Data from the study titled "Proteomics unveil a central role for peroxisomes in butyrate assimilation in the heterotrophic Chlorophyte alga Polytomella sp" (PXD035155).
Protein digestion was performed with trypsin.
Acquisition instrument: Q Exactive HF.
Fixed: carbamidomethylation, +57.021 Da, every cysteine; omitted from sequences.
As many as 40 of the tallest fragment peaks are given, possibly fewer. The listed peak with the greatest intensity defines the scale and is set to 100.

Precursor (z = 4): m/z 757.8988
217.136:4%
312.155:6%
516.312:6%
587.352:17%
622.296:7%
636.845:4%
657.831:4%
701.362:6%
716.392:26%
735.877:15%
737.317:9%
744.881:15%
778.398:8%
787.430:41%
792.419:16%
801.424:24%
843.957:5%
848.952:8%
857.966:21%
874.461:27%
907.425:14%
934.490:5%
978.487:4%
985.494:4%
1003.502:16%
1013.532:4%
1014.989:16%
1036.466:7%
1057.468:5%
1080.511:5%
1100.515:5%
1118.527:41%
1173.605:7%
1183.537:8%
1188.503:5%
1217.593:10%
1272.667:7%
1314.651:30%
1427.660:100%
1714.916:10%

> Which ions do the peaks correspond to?
312.155 -> PVD internal, 516.312 -> y4, 587.352 -> y5, 636.845 -> b11^2, 657.831 -> y12^2, 701.362 -> b12^2, 716.392 -> y6, 735.877 -> b13-H2O^2, 744.881 -> b13^2, 787.430 -> b7, 792.419 -> b14-H2O^2, 801.424 -> b14^2, 848.952 -> b15-H2O^2, 857.966 -> b15^2, 874.461 -> y8, 985.494 -> y9-H2O, 1003.502 -> y9, 1013.532 -> b18^2, 1100.515 -> y10-H2O, 1118.527 -> y10, 1173.605 -> b10, 1217.593 -> y11, 1272.667 -> b11, 1314.651 -> y12, 1714.916 -> b15

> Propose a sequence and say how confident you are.
KPEVSFVKEEVESILPVDESAEAEVIR (confidence 99%)
Probable second peptide in the scan: IMADSSLKPFFEGIDMSTQR, 3+, precursor 758.37. Ions: 622.296 -> y5, 737.317 -> y6, 907.425 -> y8, 1036.466 -> y9, 1183.537 -> y10, 1427.660 -> y12